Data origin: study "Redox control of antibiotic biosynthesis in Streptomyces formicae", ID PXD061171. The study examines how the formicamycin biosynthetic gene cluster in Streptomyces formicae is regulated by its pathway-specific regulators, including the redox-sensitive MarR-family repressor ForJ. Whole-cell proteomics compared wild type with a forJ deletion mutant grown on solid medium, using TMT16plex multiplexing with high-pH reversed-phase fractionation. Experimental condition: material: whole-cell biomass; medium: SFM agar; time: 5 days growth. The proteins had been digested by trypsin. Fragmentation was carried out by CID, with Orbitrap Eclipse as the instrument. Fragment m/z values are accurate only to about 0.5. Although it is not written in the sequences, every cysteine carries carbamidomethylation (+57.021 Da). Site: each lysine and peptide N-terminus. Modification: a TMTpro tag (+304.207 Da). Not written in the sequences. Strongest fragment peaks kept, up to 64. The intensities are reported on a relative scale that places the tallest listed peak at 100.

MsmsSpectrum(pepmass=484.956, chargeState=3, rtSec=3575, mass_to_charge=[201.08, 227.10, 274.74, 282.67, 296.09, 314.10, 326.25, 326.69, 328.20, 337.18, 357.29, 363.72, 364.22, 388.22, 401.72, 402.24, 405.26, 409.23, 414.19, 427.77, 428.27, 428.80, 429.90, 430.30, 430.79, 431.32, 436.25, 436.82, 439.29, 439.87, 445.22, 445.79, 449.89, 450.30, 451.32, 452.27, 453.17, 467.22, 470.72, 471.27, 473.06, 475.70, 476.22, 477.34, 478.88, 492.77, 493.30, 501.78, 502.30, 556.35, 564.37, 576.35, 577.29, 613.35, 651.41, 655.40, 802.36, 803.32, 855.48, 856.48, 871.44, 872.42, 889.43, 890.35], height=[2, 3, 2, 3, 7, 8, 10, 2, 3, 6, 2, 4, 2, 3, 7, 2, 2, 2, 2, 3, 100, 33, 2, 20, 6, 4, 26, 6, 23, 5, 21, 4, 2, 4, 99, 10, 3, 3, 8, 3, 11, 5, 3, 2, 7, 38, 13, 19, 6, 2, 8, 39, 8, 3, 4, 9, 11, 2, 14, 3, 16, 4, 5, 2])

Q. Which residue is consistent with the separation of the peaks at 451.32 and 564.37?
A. The residue matching the gap of 113.05 is leucine or isoleucine (L/I), residue mass 113.08.

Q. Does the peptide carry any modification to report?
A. No, there is none to report.

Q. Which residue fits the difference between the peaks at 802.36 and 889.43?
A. The spacing of 87.07 matches serine (S), whose residue mass is 87.03.

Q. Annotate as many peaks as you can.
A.
| m/z | ion |
|---|---|
| 451.32 | y1 |
| 576.35 | b3 |
| 492.77 | b7-H2O++ |
| 436.25 | b6-H2O++ |
| 439.29 | y5++ |
| 445.22 | b6++ |
| 430.30 | y5-H2O++ |
| 501.78 | b7++ |
| 871.44 | b6-H2O |
| 802.36 | b5 |
| 326.25 | y3++ |
| 452.27 | y1 isotope |
| 655.40 | b4-H2O |
| 577.29 | b3 isotope |
| 564.37 | y2 |
| 401.72 | b5++ |
| 337.18 | b4++ |
| 889.43 | b6 |
| 872.42 | b6-H2O isotope |
| 651.41 | y3 |
| 890.35 | b6 isotope |
| 803.32 | b5 isotope |

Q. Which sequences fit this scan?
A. {"GDVPESLK": 0.99}

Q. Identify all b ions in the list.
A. b3, b4, b5, b6 and b7.

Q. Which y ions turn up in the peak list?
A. y1, y2, y3 and y5.

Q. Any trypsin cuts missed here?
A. No, none.